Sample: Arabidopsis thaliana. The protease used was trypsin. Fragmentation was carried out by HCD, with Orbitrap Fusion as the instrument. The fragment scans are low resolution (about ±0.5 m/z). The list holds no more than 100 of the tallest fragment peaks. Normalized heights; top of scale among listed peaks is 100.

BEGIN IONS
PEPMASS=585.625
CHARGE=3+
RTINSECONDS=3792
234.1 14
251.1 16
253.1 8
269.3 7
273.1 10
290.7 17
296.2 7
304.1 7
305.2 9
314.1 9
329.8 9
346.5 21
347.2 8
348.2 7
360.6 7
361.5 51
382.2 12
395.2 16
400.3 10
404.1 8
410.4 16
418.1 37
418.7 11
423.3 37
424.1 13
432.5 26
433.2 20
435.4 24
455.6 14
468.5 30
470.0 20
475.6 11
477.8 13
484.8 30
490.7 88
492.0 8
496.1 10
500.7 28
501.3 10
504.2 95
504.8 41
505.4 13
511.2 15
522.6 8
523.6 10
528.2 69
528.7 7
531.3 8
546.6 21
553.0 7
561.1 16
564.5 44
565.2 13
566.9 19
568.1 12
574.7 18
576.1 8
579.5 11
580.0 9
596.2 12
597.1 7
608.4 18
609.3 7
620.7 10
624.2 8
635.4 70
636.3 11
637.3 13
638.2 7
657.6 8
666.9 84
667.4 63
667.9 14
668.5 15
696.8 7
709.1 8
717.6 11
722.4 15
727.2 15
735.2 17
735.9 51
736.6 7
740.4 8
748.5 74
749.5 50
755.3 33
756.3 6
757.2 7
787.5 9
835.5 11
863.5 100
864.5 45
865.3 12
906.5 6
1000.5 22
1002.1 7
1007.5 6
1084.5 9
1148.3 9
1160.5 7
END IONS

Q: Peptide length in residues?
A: Number of residues: 15.

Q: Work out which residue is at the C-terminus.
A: Arginine, symbol R.

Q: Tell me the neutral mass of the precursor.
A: Multiplying (m/z − 1.00728) by 3 gives a neutral mass of 1753.853 Da.

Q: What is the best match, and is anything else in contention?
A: GDIHGQFHDLAELFR (0.99)

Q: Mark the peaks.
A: y(3) = 435.4, y(4) = 564.5, y(5) = 635.4, y(6) = 748.5, y(7) = 863.5, y(7)^2+ = 432.5, y(8) = 1000.5, y(11)^2+ = 666.9, y(12)^3+ = 490.7, b(4) = 423.3, b(6) = 608.4, b(9) = 1007.5, b(9)^2+ = 504.2, b(13)^2+ = 717.6, a(4) = 395.2, prec-H2O^3+ = 580.0, b(6) iso1 = 609.3, y(5) iso1 = 636.3, y(7) iso1 = 864.5

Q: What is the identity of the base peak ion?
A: The ion y(7) gives the peak at m/z 863.5; it corresponds to the last 7 residues (DLAELFR), charge 1+.

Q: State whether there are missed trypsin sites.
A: Zero missed sites.